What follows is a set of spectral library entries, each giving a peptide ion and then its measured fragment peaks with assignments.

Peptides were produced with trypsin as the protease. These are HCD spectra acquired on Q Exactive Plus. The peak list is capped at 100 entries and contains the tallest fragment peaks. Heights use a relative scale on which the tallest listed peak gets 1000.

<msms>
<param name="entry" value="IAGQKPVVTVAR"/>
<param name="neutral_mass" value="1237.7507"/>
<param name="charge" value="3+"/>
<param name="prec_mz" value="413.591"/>
<mz_values>86.097 87.056 88.039 97.666 99.056 101.071 102.055 110.071 112.087 115.086 116.070 120.080 127.086 129.066 129.102 130.086 136.075 141.065 141.102 143.117 146.092 147.112 155.081 156.076 157.108 157.133 158.092 159.076 159.091 169.060 169.097 169.133 173.091 173.128 175.118 183.113 183.149 185.128 185.164 186.086 186.124 187.071 187.106 187.144 193.097 195.112 197.128 199.180 201.122 204.134 213.159 218.149 221.128 228.133 229.130 239.150 240.133 244.165 246.155 249.123 257.124 257.159 258.145 279.144 296.196 297.156 297.189 314.181 315.202 325.224 342.674 345.224 355.187 357.222 371.234 377.219 386.211 397.244 435.280 446.272 490.797 511.288 512.758 527.821 528.316 541.307 545.341 547.285 554.825 563.342 563.839 569.310 641.395 644.409 694.418 723.443 724.433 741.459 741.596 869.553</mz_values>
<intensity_values>1000 15 28 11 15 113 40 92 29 30 17 125 13 44 563 83 151 28 16 27 19 133 16 23 15 152 21 137 15 26 18 30 14 50 103 13 17 93 56 41 20 70 30 19 16 11 35 19 36 18 26 27 10 26 30 41 96 20 26 17 53 12 11 16 12 21 22 11 186 11 13 32 12 11 19 14 37 14 33 100 10 16 55 18 70 11 59 17 18 29 31 19 65 27 16 12 16 557 13 31</intensity_values>
<label>"imm(L/I)" "" "" "" "" "imm(Q)" "" "" "imm(R-NH3)" "" "" "" "" "internal AG" "" "" "" "" "" "" "" "" "" "" "y_1-H2O" "a_2" "y_1-NH3" "" "" "" "" "internal PV-CO" "" "internal VT-CO" "y_1" "internal VT-H2O" "" "b_2" "" "internal GQ" "" "" "" "" "" "" "internal PV" "" "internal VT" "" "" "" "" "" "y_2-NH3" "" "" "" "y_2" "" "internal AGQ" "internal QK" "" "" "internal PVV" "" "" "internal GQK" "" "internal KPV" "" "y_3" "" "" "y_7^2" "" "" "internal PVVT" "y_8^2" "y_4" "y_9-NH3^2" "" "" "y_10^2" "y_5-NH3" "" "y_5" "" "y_11-NH3^2" "y_11^2" "y_11^2 M+1" "" "" "y_6" "b_7" "y_7-H2O" "y_7-NH3" "y_7" "" "y_8"</label>
</msms>
Reliability: 0.99